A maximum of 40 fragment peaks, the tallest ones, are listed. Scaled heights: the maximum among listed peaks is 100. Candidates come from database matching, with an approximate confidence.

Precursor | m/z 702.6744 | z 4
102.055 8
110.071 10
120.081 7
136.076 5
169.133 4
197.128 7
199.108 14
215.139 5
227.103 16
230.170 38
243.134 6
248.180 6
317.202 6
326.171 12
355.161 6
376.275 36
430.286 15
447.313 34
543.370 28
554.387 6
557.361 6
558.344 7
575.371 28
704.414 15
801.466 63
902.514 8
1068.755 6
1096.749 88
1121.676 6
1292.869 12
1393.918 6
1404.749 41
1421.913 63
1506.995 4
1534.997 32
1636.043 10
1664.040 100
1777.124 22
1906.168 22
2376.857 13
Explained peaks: b11 1664.040, b6 1096.749, y5 801.466, b9 1421.913, tag ion 230.170, y1 376.275, y2 447.313, b10 1534.997, b3 543.370, y3 575.371, b13 1906.168, b12 1777.124, internal-PE 227.103, y4 704.414, b2 430.286, internal-TP 199.108, b8 1292.869, internal-PVE 326.171, a11 1636.043, immonium E 102.055, y6 902.514, y3-17 558.344, internal-PV 197.128, internal-PEQ 355.161, internal-PVK[+229.1629] 554.387, internal-EI 243.134, y3-18 557.361, a6 1068.755, a9 1393.918, b1 317.202, internal-EI-28 215.139, a10 1506.995, internal-PV-28 169.133
Peptide call: [+229.1629]-SLLPVK[+229.1629]PVEIEIETPEQAK[+229.1629] (secure)
Modified residues: a TMT 6/10/11-plex tag on the N-terminus, a TMT 6/10/11-plex tag on K6 and a TMT 6/10/11-plex tag on K19
Calculated mass: 2806.6664 Da
Mass error: +0.7 ppm
Bonds covered: 15 of 18
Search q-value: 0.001
Measured neutral mass: 2806.668 Da
Order not shown by the fragments: P4-K6, P7-V8

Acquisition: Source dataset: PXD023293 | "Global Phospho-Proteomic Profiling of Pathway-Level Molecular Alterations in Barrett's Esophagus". Origin (species): Homo sapiens. Sample details: material: esophageal biopsy; multiplexed: Barrett's esophagus, paired adjacent normal and non-Barrett's control biopsies. Proteins were subjected to digestion with trypsin. The data come from Q Exactive HF-X. These are deconvoluted peaks, so an ion of higher charge, the precursor included, can appear at its 1+ m/z.